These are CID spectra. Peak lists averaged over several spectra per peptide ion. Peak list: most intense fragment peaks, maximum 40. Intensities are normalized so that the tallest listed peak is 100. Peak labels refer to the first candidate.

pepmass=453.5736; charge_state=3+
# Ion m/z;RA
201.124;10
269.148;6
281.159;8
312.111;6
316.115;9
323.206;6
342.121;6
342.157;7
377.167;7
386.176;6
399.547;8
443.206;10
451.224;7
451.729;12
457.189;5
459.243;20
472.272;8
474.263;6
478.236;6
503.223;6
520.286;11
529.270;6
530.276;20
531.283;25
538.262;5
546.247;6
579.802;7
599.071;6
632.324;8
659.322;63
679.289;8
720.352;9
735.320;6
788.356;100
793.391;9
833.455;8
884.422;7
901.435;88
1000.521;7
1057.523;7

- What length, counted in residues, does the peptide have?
  12 amino acid residues.

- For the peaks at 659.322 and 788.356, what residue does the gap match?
  Subtraction gives 129.034, which matches the residue mass of glutamate (E) (129.043).

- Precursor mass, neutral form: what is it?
  1357.699 Da; that is (m/z − 1.00728) times 3.

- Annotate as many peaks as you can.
  - 459.243: y(3) +FHR
- 530.276: y(4) +A
- 659.322: y(5) +E
- 788.356: y(6) +E
- 901.435: y(7) +L
- 451.224: y(7)++
- 1000.521: y(8) +V
- 1057.523: y(9) +G
- 529.270: y(9)++
- 579.802: y(10)++ +T
- 201.124: b(2) +TV
- 386.176: y(6)-NH3++
- 884.422: y(7)-NH3
- 520.286: y(9)-H2O++
- 443.206: LEEA internal

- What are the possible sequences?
  TVTGVLEEAFHR - near certain

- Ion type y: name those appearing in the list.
  y3, y4, y5, y6, y7, y8, y9 and y10.

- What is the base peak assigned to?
  Peak m/z 788.356 -> y(6): the last 6 residues (EEAFHR), charge 1+.

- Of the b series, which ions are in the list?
  b2.

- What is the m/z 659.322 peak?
  m/z 659.322, ion y(5), the last 5 residues (EAFHR), charge 1+.